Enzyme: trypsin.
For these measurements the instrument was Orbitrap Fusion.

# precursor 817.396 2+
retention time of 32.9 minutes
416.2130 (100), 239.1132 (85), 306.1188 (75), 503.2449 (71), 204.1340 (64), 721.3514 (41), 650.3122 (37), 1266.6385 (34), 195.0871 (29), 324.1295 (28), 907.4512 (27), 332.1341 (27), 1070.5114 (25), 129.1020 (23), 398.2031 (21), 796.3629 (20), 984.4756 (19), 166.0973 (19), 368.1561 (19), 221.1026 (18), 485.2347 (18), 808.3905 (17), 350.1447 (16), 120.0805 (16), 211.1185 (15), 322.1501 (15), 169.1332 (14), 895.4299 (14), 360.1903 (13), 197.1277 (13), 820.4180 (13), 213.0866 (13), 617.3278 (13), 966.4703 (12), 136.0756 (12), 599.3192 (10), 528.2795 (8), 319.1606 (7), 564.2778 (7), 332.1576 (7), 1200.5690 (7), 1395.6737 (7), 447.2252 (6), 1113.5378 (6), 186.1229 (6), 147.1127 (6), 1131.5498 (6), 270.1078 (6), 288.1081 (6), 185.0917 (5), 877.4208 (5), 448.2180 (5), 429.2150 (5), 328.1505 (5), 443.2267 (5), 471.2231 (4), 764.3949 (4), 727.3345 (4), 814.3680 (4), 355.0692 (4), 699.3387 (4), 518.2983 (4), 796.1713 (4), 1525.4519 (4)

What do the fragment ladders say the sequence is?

Precursor (2+) at m/z 817.396: neutral mass 1632.777 Da.

Reading the y ions from the C-terminus, with water plus a proton (19.018) as the start:
y1 147.1127: +128.0949 = K
y2 204.1340: +57.0213 = G
y3 319.1606: +115.0266 = D
y4 416.2130: +97.0524 = P
y5 503.2449: +87.0319 = S
y6 650.3122: +147.0673 = F
y7 721.3514: +71.0392 = A
y8 820.4180: +99.0666 = V
y9 907.4512: +87.0332 = S
y10 1070.5114: +163.0602 = Y
y12 1266.6385: +196.1271 = maybe P + V; order not shown
y13 1395.6737: +129.0352 = E
From the final y ion to the full peptide (MH+): 238.11 = maybe H + T; order not shown

b series, read from the N-terminus, starting from a proton (1.007):
b2 239.1132: +238.1059 = maybe H + T; order not shown
b3 368.1561: +129.0429 = E
b5 564.2778: +196.1217 = maybe P + V; order not shown
b6 727.3345: +163.0567 = Y
b7 814.3680: +87.0335 = S
b9 984.4756: +170.1076 = maybe A + V, or G + L/I; order not shown
b10 1131.5498: +147.0742 = F

From these steps alone: <gap 238.1059>E<gap 196.1217>YSVAFSPDGK.

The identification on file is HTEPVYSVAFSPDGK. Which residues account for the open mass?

HT accounts for the 238.1059 gap (calc. 238.107).
PV accounts for the 196.1217 gap (calc. 196.121).
Whole peptide: calculated 1632.778 Da, measured 1632.777.

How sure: almost certain, 99%
Annotated peaks: 416.21 = y4+ | 239.11 = b2+ | 503.24 = y5+ | 204.13 = y2+ | 721.35 = y7+ | 650.31 = y6+ | 1266.64 = y12+ | 907.45 = y9+ | 1070.51 = y10+ | 129.10 = y1-H2O+ | 398.20 = y4-H2O+ | 796.36 = b7-H2O+ | 984.48 = b9+ | 368.16 = b3+ | 221.10 = b2-H2O+ | 485.23 = y5-H2O+ | 808.39 = p-H2O++ | 350.14 = b3-H2O+ | 120.08 = F immonium | 211.12 = a2+ | 169.13 = internal-PV-CO | 895.43 = b8-H2O+ | 360.19 = internal-PVY | 197.13 = internal-PV | 820.42 = y8+ | 213.09 = internal-PD | 617.33 = internal-PVYSVA | 966.47 = b9-H2O+ | 136.08 = Y immonium | 319.16 = y3+ | 564.28 = b5+ | 332.16 = internal-FSP | 1200.57 = b11-H2O+ | 1395.67 = y13+ | 447.23 = internal-PVYS | 1113.54 = b10-H2O+ | 186.12 = y2-H2O+ | 147.11 = y1+ | 1131.55 = b10+ | 270.11 = internal-PDG | 185.09 = internal-SP | 448.22 = b8-H2O++ | 328.15 = internal-TEP | 727.33 = b6+ | 814.37 = b7+